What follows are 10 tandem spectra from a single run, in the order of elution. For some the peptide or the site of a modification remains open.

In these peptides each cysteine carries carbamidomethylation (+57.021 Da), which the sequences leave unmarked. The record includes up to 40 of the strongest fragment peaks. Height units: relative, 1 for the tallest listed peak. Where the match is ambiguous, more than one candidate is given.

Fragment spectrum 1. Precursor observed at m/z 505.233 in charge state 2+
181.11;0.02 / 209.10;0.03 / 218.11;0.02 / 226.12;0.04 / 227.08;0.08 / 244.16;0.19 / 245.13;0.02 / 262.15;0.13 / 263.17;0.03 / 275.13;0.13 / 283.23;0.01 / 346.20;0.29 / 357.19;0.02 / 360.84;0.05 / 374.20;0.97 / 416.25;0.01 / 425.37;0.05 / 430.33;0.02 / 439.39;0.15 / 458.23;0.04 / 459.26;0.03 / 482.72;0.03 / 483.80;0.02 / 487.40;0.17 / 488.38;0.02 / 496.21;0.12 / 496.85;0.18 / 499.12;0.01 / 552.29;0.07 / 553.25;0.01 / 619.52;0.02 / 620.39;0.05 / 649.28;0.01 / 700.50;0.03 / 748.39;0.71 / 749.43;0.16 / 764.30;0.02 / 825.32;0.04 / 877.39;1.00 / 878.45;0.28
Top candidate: ALDHDPVEN, firm, 99%
Peak annotations:
- y2, 262.15
- y4, 458.23
- y7, 825.32
- b5, 552.29
- b6, 649.28
- b7, 748.39
- b8, 877.39
- b8^2, 439.39
- y2-18, 244.16
- parent-18^2, 496.21
- b5 M+1, 553.25
- b7 M+1, 749.43
- b8 M+1, 878.45

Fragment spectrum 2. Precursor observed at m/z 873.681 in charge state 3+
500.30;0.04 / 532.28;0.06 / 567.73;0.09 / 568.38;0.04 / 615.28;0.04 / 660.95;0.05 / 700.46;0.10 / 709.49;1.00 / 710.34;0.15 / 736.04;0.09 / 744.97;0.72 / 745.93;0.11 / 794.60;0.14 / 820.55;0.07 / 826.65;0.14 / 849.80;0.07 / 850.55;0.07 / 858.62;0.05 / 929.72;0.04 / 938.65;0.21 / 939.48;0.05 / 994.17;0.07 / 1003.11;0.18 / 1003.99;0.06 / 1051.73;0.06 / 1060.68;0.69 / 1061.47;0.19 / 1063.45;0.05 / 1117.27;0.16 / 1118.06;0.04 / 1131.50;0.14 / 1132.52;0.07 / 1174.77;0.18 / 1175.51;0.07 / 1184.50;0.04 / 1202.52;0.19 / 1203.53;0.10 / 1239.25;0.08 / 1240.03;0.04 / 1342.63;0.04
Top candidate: AAEDIDECQVAPGEAPTCDHHCH, firm, 99%
Peak annotations:
- y8, 1063.45
- y8^2, 532.28
- y9^2, 567.73
- y11^2, 660.95
- y12^2, 709.49
- y13^2, 744.97
- y14^2, 794.60
- y15^2, 858.62
- y16^2, 938.65
- y17^2, 1003.11
- y18^2, 1060.68
- y19^2, 1117.27
- y20^2, 1174.77
- y21^2, 1239.25
- y21^3, 826.65
- b5, 500.30
- b6, 615.28
- b10, 1131.50
- b11, 1202.52
- y12-18^2, 700.46
- y13-18^2, 736.04
- b11-18, 1184.50
- b10 M+1, 1132.52
- b11 M+1, 1203.53

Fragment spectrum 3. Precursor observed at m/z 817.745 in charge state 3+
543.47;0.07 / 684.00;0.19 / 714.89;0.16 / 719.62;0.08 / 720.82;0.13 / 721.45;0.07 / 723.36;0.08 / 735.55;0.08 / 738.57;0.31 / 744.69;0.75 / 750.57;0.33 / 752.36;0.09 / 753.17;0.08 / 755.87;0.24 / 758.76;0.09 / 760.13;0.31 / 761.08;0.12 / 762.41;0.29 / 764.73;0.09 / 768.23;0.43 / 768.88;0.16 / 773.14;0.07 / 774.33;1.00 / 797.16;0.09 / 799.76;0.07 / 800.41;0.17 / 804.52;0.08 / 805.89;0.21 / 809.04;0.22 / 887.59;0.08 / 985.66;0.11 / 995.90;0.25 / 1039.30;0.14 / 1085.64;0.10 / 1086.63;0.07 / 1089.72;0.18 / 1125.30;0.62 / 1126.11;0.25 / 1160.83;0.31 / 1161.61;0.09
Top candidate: STKGPSVFPLAPCSRSTSESTAAL, good, 90%
Peak annotations:
- y13^2, 684.00
- y14^2, 719.62
- b8, 804.52
- b11, 1085.64
- b11^2, 543.47
- b17^2, 887.59
- b19^2, 995.90
- b21^2, 1089.72
- b22^2, 1125.30
- b22^3, 750.57
- b23^2, 1160.83
- b23^3, 774.33
- b11 M+1, 1086.63

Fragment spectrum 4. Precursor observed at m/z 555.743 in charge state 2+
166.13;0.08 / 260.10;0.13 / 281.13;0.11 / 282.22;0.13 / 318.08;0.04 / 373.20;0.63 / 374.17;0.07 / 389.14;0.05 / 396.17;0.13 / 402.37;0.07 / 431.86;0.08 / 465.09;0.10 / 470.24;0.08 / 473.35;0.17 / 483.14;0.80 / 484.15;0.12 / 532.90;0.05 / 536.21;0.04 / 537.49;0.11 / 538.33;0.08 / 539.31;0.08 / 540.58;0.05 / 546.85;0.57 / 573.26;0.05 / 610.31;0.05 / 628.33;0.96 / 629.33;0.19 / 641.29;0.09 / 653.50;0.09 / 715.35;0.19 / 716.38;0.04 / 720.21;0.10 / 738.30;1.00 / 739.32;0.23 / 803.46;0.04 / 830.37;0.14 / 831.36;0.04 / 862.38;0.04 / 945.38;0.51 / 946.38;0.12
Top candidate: VCLPSASDDF, firm, 99%
Peak annotations:
- y1, 166.13
- y2, 281.13
- y3, 396.17
- y4, 483.14
- y6, 641.29
- y7, 738.30
- b2, 260.10
- b3, 373.20
- b4, 470.24
- b6, 628.33
- b7, 715.35
- b8, 830.37
- b9, 945.38
- y4-18, 465.09
- y5-18, 536.21
- y7-18, 720.21
- b5-18, 539.31
- b6-18, 610.31
- parent-18^2, 546.85
- b3 M+1, 374.17
- y4 M+1, 484.15
- b6 M+1, 629.33
- b7 M+1, 716.38
- y7 M+1, 739.32
- b8 M+1, 831.36
- b9 M+1, 946.38

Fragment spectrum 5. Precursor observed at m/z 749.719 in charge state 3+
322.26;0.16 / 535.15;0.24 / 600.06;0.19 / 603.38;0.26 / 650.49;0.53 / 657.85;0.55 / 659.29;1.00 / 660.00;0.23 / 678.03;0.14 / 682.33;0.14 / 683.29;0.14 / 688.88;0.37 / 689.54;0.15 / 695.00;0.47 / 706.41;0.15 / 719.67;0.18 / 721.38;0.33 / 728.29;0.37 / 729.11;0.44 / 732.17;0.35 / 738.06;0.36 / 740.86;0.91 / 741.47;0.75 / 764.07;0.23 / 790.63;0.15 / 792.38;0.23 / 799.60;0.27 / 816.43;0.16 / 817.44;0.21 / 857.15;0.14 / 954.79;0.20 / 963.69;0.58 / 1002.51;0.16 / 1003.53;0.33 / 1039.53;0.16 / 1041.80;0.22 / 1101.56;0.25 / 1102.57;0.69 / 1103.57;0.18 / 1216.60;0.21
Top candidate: SLRVEAPTTLGDNTAAN(deam)NVRF, good, 85%
Peak annotations:
- y2, 322.26
- y5, 650.49
- y6, 721.38
- y7, 792.38
- y19^3, 683.29
- b13^2, 678.03
- b14^2, 728.29
- b15^2, 764.07
- b16^2, 799.60
- b17^2, 857.15
- b19^2, 963.69
- b20^2, 1041.80
- b20^3, 695.00
- b16-18^2, 790.63
- y4 or b10^2, 535.15

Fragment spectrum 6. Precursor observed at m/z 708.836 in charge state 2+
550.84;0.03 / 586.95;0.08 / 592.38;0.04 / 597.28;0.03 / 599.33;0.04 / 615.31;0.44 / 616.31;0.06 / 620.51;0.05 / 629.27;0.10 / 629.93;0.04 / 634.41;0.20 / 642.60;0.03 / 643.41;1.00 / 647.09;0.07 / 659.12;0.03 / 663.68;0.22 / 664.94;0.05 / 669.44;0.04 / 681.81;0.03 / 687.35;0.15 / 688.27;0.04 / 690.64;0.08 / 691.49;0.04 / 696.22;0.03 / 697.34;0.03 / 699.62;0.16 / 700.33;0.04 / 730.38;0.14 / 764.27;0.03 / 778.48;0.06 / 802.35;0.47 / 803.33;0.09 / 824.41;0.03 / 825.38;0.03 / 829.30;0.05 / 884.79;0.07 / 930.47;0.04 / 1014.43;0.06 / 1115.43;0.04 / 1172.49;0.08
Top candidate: SHN(deam)FSLDPDTGLL, fair, 80%
Peak annotations:
- y6, 615.31
- y7, 730.38
- y9, 930.47
- b6, 687.35
- b7, 802.35
- b9, 1014.43
- b10, 1115.43
- b11, 1172.49
- b11^2, 586.95
- b12^2, 643.41
- y6-18, 597.28
- b6-18, 669.44
- b12-18^2, 634.41
- parent-18^2, 699.62
- y6 M+1, 616.31
- b6 M+1, 688.27
- b7 M+1, 803.33

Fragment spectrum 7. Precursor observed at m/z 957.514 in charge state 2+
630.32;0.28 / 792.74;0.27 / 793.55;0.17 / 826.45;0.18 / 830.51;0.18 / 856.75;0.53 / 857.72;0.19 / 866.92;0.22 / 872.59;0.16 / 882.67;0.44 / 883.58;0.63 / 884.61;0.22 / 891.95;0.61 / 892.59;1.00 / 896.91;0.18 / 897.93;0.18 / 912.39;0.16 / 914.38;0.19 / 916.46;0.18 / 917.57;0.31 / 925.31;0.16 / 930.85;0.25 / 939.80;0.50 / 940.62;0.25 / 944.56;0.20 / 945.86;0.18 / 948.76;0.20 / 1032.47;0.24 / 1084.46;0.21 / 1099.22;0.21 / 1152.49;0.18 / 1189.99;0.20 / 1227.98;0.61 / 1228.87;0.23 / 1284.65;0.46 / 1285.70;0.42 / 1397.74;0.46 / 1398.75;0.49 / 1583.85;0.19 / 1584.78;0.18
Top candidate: SIEVRSPLSDSILGEQAL, firm, 99%
Peak annotations:
- y6, 630.32
- y8, 830.51
- y10, 1032.47
- b8, 882.67
- b10, 1084.46
- b12, 1284.65
- b13, 1397.74
- b15, 1583.85
- b17^2, 891.95
- parent-18^2, 948.76
- b12 M+1, 1285.70
- b13 M+1, 1398.75

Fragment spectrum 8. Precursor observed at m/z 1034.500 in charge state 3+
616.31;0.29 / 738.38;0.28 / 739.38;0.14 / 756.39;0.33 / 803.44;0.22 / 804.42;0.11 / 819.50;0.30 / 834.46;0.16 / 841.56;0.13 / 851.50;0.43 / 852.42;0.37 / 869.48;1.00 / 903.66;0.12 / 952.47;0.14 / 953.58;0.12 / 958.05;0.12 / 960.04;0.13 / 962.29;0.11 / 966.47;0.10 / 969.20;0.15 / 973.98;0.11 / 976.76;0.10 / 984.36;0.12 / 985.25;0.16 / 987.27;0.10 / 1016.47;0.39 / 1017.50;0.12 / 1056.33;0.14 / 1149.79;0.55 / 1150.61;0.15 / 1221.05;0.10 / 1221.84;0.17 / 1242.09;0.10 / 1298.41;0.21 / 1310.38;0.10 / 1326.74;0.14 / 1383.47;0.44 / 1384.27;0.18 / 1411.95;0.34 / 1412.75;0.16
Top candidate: SNTEDLPLVTKM(ox)CHIGCPDIPSLGLGPY as its M+1 isotope, good, 85%
Peak annotations:
- y8, 803.44
- y18^2, 1016.47
- y22^2, 1221.05
- b17^2, 987.27
- b20^2, 1149.79
- b23^2, 1298.41
- b24^2, 1326.74
- b25^2, 1383.47
- b26^2, 1411.95
- b27^3, 973.98
- b15-18^2 or y16-18^2, 869.48
- y8 M+1, 804.42

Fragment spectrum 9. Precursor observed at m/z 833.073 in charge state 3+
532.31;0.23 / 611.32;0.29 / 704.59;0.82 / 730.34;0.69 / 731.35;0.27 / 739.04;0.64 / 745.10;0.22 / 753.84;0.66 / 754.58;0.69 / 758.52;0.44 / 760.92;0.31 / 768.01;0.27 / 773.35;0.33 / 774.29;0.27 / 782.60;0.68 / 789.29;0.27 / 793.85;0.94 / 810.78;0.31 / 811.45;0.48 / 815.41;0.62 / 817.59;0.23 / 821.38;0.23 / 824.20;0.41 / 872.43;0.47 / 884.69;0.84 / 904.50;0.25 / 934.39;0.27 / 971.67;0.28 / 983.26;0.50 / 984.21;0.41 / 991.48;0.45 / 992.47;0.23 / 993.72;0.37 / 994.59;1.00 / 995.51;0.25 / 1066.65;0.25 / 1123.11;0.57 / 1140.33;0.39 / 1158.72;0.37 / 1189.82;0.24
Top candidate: GFNTNQEIFQEVVGGFPSQAQVT, tentative, 60%
Peak annotations:
- y7, 730.34
- y9, 934.39
- y10, 991.48
- b8, 904.50
- b12^2, 704.59
- b13^2, 753.84
- b14^2, 782.60
- b15^2, 810.78
- b16^2, 884.69
- b21^2, 1140.33
- b13-18^2, 745.10
- b7-18 or b14-18^2, 773.35
- b22^2 or y12, 1189.82
- y7 M+1, 731.35
- y10 M+1, 992.47

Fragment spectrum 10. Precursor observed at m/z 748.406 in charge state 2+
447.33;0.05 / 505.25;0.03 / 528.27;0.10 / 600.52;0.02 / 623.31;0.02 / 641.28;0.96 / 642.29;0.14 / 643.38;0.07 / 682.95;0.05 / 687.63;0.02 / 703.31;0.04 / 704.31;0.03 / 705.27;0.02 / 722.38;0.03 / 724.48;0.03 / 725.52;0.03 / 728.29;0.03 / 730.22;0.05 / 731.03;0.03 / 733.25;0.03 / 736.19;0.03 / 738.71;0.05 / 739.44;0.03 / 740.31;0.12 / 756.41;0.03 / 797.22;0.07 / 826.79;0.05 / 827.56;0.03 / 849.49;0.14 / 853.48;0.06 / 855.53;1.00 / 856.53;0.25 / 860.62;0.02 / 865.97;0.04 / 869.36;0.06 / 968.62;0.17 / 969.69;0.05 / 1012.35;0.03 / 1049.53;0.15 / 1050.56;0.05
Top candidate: IGLYPVLVIDSSGY, good, 90%
Peak annotations:
- y5, 528.27
- y6, 641.28
- y7, 740.31
- y8, 853.48
- y10, 1049.53
- b4, 447.33
- b6, 643.38
- b7, 756.41
- b8, 855.53
- b9, 968.62
- y6-18, 623.31
- y7-18, 722.38
- y6 M+1, 642.29
- b8 M+1, 856.53
- b9 M+1, 969.69
- y10 M+1, 1050.56

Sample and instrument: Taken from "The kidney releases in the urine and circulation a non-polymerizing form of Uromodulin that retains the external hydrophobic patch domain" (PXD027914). Organism: Homo sapiens. Experimental condition: method: Orbitrap Fusion Lumos, chymotrypsin digest, CID. Proteins were subjected to digestion with chymotrypsin. Peptides were fragmented with CID. Fragment tolerance: 0.5 m/z.